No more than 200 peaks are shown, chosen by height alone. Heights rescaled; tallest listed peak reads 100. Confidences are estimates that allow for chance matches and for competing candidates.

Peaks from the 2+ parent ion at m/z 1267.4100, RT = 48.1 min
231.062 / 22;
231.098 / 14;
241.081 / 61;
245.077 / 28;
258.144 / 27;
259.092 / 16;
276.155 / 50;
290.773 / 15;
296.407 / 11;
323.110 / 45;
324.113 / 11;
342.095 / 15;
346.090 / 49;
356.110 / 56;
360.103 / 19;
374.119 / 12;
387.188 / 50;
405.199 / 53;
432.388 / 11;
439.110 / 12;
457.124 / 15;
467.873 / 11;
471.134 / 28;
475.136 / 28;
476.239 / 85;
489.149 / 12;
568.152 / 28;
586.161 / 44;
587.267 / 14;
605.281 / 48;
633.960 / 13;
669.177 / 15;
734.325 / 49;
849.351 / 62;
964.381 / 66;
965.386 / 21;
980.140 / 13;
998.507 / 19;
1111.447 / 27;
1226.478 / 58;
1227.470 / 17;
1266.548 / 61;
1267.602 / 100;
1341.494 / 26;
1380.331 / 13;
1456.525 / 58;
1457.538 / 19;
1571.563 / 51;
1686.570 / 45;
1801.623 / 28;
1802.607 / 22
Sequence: EEDDDEDDDDDDFDDEEAEEK (firm, 99%)
Modifications: none | Formula: C97H132N22O58 | Error: -0.1 ppm | Order not fixed by the main ion series: D5-E6, E20-K21
Assignments: 231.06 int(DD), 231.10 a(2), 241.08 b(2)-H2O, 245.08 int(ED), 258.14 y(2)-H2O, 259.09 b(2), 276.16 y(2), 342.10 int(EDD-H2O), 346.09 int(DDD), 356.11 b(3)-H2O, 360.10 int(EDD), 374.12 b(3), 387.19 y(3)-H2O, 405.20 y(3), 471.13 b(4)-H2O, 475.14 int(EDDD), 476.24 y(4), 489.15 b(4), 586.16 b(5)-H2O, 587.27 y(5)-H2O, 605.28 y(5), 734.33 y(6), 849.35 y(7), 964.38 y(8), 965.39 y(8) isotope, 1111.45 y(9), 1226.48 y(10), 1341.49 y(11), 1456.53 y(12), 1457.54 y(12) isotope, 1571.56 y(13), 1686.57 y(14), 1801.62 y(15)

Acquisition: Species of origin: Homo sapiens. Recorded for this sample: material: erythroid cells differentiated from umbilical cord blood; fraction: SCX fraction 1; method: label-free, Q Exactive. Tandem mass spectra were obtained by HCD.